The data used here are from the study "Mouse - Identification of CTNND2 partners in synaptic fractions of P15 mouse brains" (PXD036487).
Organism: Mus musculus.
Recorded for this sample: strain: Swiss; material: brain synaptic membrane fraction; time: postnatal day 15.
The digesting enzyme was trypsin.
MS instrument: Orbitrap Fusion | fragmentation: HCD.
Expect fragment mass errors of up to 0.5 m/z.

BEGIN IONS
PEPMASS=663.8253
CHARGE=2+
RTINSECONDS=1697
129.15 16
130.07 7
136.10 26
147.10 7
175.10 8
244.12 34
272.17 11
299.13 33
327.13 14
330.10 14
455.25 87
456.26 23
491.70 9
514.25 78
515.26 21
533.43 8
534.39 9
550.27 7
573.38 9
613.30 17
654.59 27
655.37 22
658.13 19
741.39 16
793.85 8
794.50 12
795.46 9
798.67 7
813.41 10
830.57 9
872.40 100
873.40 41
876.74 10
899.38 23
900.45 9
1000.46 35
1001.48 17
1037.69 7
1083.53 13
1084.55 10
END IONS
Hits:
1. YYTGTQVPGQGR | confident, 99%
Modified residues: none | Elemental formula: C58H87N17O19 | Error: -0.3 ppm | Backbone bonds with an ion: 6 of 11 | Taxon: Mus musculus | Neutral mass: 1325.636 Da
Marked peaks: 175.10 (y1); 299.13 (a2); 327.13 (b2); 491.70 (y10-H2O 2+); 514.25 (y5); 515.26 (y5 isotope); 573.38 (y11-H2O 2+); 613.30 (y6); 741.39 (y7); 813.41 (b7); 899.38 (y9); 900.45 (y9 isotope); 1000.46 (y10); 1001.48 (y10 isotope)